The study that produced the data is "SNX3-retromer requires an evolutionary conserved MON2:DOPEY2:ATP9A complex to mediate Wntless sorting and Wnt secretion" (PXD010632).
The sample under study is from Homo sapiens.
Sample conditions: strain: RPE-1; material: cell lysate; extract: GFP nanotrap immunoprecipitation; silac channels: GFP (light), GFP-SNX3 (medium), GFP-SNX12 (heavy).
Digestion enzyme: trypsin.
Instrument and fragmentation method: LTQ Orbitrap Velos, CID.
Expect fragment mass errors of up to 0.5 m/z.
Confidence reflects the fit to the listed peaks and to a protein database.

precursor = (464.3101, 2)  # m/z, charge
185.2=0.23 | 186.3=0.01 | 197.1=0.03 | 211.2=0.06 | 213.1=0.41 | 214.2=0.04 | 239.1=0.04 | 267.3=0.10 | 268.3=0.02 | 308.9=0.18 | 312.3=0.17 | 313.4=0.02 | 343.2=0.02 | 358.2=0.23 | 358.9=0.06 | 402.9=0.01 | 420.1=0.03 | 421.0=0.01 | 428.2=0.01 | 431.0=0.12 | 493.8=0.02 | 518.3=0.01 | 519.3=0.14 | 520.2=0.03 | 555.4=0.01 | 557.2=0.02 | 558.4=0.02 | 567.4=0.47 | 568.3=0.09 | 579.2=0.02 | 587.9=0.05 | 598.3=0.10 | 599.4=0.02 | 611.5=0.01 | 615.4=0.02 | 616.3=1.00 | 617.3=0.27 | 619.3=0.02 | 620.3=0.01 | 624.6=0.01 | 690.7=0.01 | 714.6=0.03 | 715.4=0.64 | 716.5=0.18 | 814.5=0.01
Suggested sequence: IVVPPLPGK[+8.0142] (firm)
Mods: a heavy SILAC label on K9; Monoisotopic mass: 926.6044 Da; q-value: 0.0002; Order not fixed by the main ion series: I1-V2, P5-L6, G8-K9
Peak labels: 519.3 y5; 616.3 y6; 308.9 y6(2+); 715.4 y7; 358.2 y7(2+); 213.1 b2; 312.3 b3; 619.3 b6; 716.5 b7; 598.3 y6-18; 185.2 a2; 520.2 y5+i; 599.4 y6-18+i; 617.3 y6+i; 620.3 b6+i